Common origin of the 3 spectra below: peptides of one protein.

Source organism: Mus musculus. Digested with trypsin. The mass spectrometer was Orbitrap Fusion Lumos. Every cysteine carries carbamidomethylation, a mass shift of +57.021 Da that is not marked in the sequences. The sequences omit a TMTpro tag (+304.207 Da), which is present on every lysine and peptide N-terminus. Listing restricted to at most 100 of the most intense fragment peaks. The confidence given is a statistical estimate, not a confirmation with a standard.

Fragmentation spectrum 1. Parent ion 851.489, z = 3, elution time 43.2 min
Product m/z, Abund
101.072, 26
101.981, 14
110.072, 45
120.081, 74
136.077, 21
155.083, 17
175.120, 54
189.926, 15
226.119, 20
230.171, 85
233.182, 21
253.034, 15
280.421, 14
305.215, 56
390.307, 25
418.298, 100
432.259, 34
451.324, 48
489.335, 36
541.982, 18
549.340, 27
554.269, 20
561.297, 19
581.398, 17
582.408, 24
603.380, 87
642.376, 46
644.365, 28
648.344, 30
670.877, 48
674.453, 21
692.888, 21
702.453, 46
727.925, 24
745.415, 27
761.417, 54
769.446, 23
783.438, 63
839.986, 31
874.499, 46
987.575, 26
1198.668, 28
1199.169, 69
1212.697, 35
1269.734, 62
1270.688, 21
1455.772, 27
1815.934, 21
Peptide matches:
  KTMQGEGPQLLLSEAVSR (prob. 0.99)
Fragment ions: 101.072 imm Q, 175.120 y1, 305.215 cleaved tag, 432.259 y4, 549.340 b4(2+), 561.297 y5, 642.376 b6(2+), 670.877 b7(2+), 761.417 y7, 783.438 b9(2+), 839.986 b10(2+), 874.499 y8, 987.575 y9, 1212.697 y11, 1269.734 y12, 1455.772 y14, 1815.934 y17

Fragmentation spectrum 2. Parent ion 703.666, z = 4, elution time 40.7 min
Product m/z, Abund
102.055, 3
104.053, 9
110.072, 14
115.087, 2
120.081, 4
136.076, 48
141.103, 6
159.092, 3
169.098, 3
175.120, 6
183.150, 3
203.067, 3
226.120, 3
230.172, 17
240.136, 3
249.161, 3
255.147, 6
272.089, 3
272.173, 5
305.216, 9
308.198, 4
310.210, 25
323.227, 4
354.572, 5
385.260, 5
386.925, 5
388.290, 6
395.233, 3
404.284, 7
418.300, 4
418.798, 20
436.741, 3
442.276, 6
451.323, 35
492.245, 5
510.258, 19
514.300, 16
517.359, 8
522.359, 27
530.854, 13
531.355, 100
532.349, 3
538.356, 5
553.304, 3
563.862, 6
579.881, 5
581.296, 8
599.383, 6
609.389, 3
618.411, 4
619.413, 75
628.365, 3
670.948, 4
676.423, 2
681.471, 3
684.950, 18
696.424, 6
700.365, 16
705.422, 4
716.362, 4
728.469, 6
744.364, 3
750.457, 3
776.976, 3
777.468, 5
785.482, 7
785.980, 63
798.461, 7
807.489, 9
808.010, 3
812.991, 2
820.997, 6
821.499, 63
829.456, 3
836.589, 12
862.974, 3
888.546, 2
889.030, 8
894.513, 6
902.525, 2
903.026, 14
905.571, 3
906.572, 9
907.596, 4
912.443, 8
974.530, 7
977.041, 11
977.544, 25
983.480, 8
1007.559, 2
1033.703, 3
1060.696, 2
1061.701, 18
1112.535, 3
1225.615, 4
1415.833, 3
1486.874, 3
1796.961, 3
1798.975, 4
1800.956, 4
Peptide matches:
  VKPQPPLSDAYLSGMPAK (prob. 0.99)
Fragment ions: 104.053 imm M, 136.076 imm Y, 141.103 internal PA-28, 169.098 internal PA, 203.067 internal SD, 226.120 internal PQ, 305.216 cleaved tag, 308.198 internal PPL, 310.210 y3(2+), 395.233 internal PPLS, 404.284 b1, 418.798 b2(2+), 451.323 y1, 510.258 internal PPLSD, 522.359 y2, 531.355 b4(2+), 579.881 b5(2+), 581.296 internal PPLSDA, 619.413 y3, 684.950 b7(2+), 728.469 b8(2+), 750.457 y4, 776.976 b9-18(2+), 777.468 b9-17(2+), 785.980 b9(2+), 812.991 b10-17(2+), 821.499 b10(2+), 836.589 b2, 894.513 y6, 903.026 b11(2+), 1033.703 a4, 1061.701 b4
Apparently also in the isolation window: FKLEAPDADELPR [z=3] - 175.120 y1, 272.173 y2, 385.260 y3, 514.300 y4, 700.365 y6, 912.443 y8, 983.480 y9, 1112.535 y10, 1225.615 y11

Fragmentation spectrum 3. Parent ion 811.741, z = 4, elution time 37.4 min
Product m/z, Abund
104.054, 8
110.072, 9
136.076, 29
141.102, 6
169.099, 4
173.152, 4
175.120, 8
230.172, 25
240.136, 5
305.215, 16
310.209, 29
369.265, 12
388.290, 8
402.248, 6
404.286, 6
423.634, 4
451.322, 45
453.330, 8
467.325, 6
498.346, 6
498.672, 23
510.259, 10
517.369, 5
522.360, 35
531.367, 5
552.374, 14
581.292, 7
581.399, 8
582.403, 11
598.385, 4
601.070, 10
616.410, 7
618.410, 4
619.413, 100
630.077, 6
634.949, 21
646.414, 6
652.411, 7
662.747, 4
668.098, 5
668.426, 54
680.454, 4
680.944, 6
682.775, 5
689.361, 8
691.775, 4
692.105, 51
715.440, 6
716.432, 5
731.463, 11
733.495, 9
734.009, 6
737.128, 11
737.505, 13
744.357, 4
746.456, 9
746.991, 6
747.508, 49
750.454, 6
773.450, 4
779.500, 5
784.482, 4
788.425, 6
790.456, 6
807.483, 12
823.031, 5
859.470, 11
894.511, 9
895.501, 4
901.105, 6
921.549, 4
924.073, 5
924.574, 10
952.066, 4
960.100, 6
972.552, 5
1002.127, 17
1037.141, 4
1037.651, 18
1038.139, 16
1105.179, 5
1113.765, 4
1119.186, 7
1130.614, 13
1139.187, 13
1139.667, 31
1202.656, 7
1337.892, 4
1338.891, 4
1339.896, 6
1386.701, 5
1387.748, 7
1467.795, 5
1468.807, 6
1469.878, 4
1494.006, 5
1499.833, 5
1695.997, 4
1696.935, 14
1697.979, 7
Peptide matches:
  KVKPQPPLSDAYLSGMPAK (prob. 0.99)
Fragment ions: 104.054 imm M, 136.076 imm Y, 141.102 internal PA-28, 169.099 internal PA, 305.215 cleaved tag, 310.209 y3(2+), 369.265 b1(2+), 423.634 b3(3+), 451.322 y1, 498.672 b5(3+), 510.259 internal PPLSD, 522.360 y2, 581.292 internal PPLSDA, 601.070 b8(3+), 619.413 y3, 630.077 b9(3+), 634.949 b3(2+), 668.426 b10(3+), 692.105 b11(3+), 746.456 b12(3+), 747.508 b5(2+), 750.454 y4, 790.456 y5-17, 807.483 y5, 894.511 y6, 901.105 b8(2+), 1002.127 b10(2+), 1037.651 b11(2+), 1119.186 b12(2+), 1494.006 b5
Apparently also in the isolation window: KPVLGQAGTLAVGTEGGLR [z=3] - 175.120 y1, 402.248 y4, 689.361 y7, 788.425 y8, 859.470 y9, 972.552 y10, 1499.833 y16

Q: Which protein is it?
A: Large proline-rich protein BAG6 (Bag6, Q9Z1R2).

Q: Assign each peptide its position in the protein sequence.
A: KVKPQPPLSDAYLSGMPAK (1053-1071), VKPQPPLSDAYLSGMPAK (1054-1071), KTMQGEGPQLLLSEAVSR (1074-1091).

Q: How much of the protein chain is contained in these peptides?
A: 37 of 1154 residues, which is 3%.